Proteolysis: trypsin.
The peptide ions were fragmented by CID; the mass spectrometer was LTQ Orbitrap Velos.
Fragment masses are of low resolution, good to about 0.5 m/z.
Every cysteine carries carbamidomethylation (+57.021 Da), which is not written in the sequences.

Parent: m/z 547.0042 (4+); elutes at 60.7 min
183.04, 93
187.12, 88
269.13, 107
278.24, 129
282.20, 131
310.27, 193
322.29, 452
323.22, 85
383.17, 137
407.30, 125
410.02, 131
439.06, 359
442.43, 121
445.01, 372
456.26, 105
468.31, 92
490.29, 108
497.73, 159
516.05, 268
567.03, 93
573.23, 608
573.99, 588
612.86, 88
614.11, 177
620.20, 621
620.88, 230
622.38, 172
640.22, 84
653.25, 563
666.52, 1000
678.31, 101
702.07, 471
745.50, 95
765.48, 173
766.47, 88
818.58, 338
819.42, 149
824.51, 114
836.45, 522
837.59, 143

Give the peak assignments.
b3-H2O 310.27
y2 322.29
y7 2+ 442.43
y8 2+ 516.05
y9 2+ 573.23
y15 3+ 620.20
y5 622.38
y16 3+ 653.25
y10 2+ 666.52
b6-H2O 678.31
y11 2+ 702.07
y12 2+ 745.50
b8-H2O 836.45
b8-H2O 13C 837.59

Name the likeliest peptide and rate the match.
EVVCHASAWDFFNGKDFR
Reliability: 0.99

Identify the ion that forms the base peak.
Peak at m/z 666.52, assigned y10 2+: the last 10 residues (WDFFNGKDFR), charge 2+.

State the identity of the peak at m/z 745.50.
m/z 745.50 = y12 2+; the last 12 residues (SAWDFFNGKDFR), charge 2+.